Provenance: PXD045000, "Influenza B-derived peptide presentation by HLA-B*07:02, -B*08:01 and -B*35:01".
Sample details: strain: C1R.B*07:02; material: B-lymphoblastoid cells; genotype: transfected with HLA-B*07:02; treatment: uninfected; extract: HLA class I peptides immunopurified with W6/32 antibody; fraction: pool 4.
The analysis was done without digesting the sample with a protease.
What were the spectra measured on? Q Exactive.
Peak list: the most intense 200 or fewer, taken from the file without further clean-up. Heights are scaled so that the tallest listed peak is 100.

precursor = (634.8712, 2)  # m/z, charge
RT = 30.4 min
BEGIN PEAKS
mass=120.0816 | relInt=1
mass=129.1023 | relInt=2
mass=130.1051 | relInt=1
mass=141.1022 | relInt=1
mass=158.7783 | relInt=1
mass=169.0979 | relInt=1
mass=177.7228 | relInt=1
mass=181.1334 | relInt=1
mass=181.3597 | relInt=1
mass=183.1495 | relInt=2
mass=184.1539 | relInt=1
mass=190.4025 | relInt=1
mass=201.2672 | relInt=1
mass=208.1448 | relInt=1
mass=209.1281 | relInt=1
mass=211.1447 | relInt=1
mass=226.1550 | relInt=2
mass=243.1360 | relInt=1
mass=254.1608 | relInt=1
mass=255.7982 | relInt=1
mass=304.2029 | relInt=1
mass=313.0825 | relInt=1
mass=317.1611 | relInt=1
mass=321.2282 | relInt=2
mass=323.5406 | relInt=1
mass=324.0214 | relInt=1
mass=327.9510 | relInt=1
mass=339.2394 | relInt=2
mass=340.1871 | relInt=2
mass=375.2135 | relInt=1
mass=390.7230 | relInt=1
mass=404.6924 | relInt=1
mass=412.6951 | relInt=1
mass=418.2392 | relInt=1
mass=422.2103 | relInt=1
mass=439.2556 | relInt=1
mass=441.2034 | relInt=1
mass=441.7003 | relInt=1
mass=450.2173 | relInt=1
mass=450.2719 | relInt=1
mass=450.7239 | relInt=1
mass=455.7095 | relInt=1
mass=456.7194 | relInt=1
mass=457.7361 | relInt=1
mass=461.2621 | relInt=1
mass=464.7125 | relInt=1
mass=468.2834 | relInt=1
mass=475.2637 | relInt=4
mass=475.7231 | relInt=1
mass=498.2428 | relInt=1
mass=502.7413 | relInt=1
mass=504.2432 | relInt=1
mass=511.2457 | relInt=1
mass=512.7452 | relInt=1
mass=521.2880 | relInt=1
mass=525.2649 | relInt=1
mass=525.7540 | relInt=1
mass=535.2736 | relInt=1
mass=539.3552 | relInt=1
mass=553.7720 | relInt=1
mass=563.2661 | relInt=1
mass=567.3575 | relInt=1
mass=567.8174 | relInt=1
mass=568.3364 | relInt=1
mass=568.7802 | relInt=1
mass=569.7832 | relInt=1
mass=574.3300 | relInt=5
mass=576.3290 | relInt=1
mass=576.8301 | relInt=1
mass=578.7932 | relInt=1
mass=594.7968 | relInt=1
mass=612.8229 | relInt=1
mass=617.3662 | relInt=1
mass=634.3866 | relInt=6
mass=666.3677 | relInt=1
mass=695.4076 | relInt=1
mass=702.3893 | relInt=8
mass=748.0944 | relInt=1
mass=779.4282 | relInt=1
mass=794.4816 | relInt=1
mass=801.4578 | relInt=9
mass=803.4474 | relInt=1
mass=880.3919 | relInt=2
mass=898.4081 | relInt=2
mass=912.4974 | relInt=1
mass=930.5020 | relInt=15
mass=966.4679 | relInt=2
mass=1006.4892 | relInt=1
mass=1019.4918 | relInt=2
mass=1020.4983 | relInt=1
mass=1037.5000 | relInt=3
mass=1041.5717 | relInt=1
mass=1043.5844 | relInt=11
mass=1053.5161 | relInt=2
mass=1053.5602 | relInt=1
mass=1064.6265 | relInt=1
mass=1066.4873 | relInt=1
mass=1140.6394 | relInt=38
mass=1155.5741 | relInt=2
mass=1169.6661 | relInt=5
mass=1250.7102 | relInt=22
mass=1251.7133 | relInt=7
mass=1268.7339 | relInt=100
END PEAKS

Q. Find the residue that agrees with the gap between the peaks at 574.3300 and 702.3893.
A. The separation is 128.0593, consistent with glutamine (Q) at residue mass 128.0586.

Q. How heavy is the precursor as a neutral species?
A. It comes to 1267.728 Da, via (m/z − 1.00728) × 2.

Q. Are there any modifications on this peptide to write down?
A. Nope.

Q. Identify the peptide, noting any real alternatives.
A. KPIEVQVGGRSV
Probability: 0.99

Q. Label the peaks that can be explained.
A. y4 (418.24); y5 (475.26); y6 (574.33); y7 (702.39); y8 (801.46); y9 (930.50); y10 (1043.58); y11 (1140.64); b2 (226.16); b3 (339.24); b4 (468.28); b5 (567.36); b6 (695.41); b7 (794.48); b10 (1064.63); b11^2+ (576.33); y9-18 (912.50); b2-18 (208.14); b2-17 (209.13); b3-18 (321.23); b4-18 (450.27); b11-17^2+ (567.82); a5 (539.36); precursor (1268.73); int PIE (340.19); int PIEV (439.26)